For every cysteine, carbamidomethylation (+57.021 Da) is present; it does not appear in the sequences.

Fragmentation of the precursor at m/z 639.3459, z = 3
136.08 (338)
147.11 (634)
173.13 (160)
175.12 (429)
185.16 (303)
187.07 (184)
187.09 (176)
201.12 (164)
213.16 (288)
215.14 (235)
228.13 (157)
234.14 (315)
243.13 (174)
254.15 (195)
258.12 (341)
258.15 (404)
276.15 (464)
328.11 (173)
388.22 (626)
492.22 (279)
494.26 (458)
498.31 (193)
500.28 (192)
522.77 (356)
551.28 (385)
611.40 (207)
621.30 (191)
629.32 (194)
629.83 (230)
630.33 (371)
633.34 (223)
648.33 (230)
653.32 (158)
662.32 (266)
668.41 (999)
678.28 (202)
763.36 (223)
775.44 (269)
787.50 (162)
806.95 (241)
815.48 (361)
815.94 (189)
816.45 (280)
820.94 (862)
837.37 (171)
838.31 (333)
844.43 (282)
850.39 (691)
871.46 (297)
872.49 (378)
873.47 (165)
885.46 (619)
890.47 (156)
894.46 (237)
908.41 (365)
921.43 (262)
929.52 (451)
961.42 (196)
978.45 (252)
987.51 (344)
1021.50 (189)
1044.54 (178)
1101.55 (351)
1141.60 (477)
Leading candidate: IREVLGFGGPDTRLEEK (99%)
Mods: none
Calculated monoisotopic mass: 1915.0163 Da
Mass error: -0.2 ppm
Backbone bonds with an ion: 10 of 16
Neutral mass: 1915.016 Da
Residues whose order the peaks leave open: I1-V4, T12-E15
Annotated peaks:
mz,ion
147.11,y1
276.15,y2
775.44,y6
388.22,y6²⁺
890.47,y7
987.51,y8
494.26,y8²⁺
1044.54,y9
522.77,y9²⁺
1101.55,y10
551.28,y10²⁺
653.32,y12²⁺
498.31,b4
668.41,b6
815.48,b7
872.49,b8
929.52,b9
1141.60,b11
820.94,b15²⁺
885.46,b16²⁺
258.15,y2-H2O
633.34,p-H2O³⁺
185.16,VL-CO internal
213.16,VL internal
215.14,LE-CO internal
243.13,LE internal
500.28,TRLE internal
Likely co-fragmented peptide: EGLQSDWEVSK [z=2] - b2 187.07, y2 234.14, y5 648.33, y6 763.36, y7 850.39, y8 978.45

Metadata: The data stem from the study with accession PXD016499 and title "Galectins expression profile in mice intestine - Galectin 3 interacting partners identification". Species: Mus musculus. Recorded for this sample: strain: C57BL/6; material: jejunum enterocytes. The proteins had been digested by trypsin. The peptide ions were fragmented by HCD.